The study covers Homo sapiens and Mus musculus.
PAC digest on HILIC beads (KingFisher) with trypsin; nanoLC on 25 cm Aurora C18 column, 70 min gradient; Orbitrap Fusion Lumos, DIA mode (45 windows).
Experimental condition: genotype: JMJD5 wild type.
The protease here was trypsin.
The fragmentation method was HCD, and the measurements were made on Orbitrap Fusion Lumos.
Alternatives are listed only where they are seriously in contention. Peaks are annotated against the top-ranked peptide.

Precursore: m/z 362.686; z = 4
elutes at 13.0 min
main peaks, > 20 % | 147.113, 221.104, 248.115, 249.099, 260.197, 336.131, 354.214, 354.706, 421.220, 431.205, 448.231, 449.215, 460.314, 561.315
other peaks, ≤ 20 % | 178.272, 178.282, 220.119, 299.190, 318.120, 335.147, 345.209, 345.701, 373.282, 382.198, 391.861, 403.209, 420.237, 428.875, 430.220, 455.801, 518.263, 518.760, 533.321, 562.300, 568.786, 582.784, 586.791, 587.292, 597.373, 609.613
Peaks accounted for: {"147.11": "y1+ +K", "586.79": "b9++", "518.26": "y8-H2O++", "221.10": "b2-H2O+", "518.76": "y8-H2O++ M+1", "587.29": "b9++ M+1"}
Suggested sequence: HTRLFRC[+57.0215]SNEK
How sure: 60%
Alternatives: none found
Precursor neutral mass: 1446.715 Da